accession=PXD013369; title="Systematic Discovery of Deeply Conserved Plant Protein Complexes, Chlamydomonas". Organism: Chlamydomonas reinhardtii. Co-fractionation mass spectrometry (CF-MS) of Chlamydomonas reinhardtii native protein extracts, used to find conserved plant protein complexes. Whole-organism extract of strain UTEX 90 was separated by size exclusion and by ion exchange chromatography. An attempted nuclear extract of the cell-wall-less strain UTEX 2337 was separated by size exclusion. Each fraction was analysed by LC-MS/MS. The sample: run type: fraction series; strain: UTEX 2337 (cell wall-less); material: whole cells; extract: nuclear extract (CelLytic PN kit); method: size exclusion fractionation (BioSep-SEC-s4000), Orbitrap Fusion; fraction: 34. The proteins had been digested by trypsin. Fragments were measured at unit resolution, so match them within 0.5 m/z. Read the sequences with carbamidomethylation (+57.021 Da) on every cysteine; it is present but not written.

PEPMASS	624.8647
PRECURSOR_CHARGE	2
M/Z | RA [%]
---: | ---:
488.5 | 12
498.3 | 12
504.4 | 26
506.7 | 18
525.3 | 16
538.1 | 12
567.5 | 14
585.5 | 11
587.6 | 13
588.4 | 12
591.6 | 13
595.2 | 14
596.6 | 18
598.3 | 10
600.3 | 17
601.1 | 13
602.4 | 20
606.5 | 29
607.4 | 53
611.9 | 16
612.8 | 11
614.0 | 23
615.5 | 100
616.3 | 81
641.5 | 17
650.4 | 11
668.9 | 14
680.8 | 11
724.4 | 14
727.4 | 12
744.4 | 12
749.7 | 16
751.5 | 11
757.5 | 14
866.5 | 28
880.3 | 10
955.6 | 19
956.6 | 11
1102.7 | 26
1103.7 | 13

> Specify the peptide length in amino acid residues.
It contains 11 residues.

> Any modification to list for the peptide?
None to report.

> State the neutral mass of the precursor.
Neutral mass: 1247.715 Da; formula: (m/z − 1.00728) × 2.

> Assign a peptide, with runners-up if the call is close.
#1 IIRDLLSSGFK (confidence 99%)

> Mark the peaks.
525.3 is y5, 751.5 is y7, 866.5 is y8, 498.3 is b4, 724.4 is b6, 955.6 is b9, 1102.7 is b10, 615.5 is prec-H2O^2+, 956.6 is b9 isotope, 1103.7 is b10 isotope

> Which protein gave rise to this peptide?
Uncharacterized protein (CHLRE_02g081250v5, A0A2K3E0L8), residues 96 to 106.

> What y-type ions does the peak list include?
y5, y7 and y8.

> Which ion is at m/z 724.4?
The annotation at m/z 724.4 is b6, which stands for the first 6 residues (IIRDLL), charge 1+.

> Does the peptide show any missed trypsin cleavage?
1, C-terminal to R3.